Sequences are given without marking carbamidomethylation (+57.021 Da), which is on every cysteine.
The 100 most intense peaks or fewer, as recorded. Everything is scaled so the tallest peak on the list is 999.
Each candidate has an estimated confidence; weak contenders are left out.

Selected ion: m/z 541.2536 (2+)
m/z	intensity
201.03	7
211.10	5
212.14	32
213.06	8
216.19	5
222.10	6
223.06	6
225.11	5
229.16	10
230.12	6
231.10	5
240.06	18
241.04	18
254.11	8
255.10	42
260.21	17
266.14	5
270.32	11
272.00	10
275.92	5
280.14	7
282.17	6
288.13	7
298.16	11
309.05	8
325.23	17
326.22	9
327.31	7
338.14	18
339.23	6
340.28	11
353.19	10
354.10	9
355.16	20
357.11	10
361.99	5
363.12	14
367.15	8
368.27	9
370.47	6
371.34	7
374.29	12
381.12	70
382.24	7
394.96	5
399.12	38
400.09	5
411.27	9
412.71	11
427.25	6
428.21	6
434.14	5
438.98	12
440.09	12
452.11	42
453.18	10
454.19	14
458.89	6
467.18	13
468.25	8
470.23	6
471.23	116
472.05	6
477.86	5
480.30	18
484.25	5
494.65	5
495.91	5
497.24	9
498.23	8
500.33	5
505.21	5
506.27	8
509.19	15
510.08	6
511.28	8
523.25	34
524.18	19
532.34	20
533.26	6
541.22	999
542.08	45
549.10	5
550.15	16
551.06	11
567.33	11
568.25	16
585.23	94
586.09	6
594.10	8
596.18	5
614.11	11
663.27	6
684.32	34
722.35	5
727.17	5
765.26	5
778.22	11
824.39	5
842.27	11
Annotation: 467.18 [y3 +EYR], 614.11 [y4 +M[Oxidation]], 842.27 [y6 +DI], 240.06 [b2 +[Gln->pyro-Glu]-QK], 355.16 [b3 +D], 596.18 [y4-H2O], 824.39 [y6-H2O], 222.10 [b2-H2O], 212.14 [a2], 532.34 [precursor-H2O²⁺]
Possible peptides: {"[Gln->pyro-Glu]-QKDIM[Oxidation]EYR": "90%"}
Modified residues: cyclisation to pyroglutamate on the N-terminus and oxidation on M5
Molecular formula: C46H72N12O16S
Intensity explained: 6%
Cleavages seen: 4 of 7
Stretches of unproven order: Q1-K2, E6-R8

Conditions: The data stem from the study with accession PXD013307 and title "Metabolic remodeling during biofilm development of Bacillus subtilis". Sample: Bacillus subtilis subsp. subtilis NCIB 3610 = ATCC 6051 = DSM 10. Conditions of this sample: strain: NCIB 3610; material: pellicle biofilm cells; time: 32 h. Enzymatic digestion was performed using trypsin. The method of fragmentation was HCD. Fragment tolerance: 0.5 m/z.